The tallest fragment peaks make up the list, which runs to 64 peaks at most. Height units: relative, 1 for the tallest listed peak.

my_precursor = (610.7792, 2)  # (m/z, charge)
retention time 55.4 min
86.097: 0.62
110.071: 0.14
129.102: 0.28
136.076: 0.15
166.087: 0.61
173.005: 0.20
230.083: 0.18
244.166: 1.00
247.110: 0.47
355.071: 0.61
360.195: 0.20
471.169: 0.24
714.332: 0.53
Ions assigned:
mz,ion
86.097,imm(L/I)
129.102,y1-H2O+
244.166,y2+
247.110,b2+
360.195,b3+
471.169,internal-PEED
714.332,y6+
ID: VM(ox)LM(ox)PEEDPK [strong, 90%]
Mods: oxidation on M2 and oxidation on M4
Molecular formula: C51H85N11O19S2
Calculated monoisotopic mass: 1219.5465 Da
Mass error: -2.1 ppm
Intensity explained: 64%
Cleavages seen: 4 of 9
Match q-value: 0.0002
Order taken from the database: V1-M2, P5-D8, P9-K10

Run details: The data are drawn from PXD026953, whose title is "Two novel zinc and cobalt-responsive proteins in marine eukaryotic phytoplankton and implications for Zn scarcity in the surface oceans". Digest: trypsin. Instrument of acquisition: Q Exactive.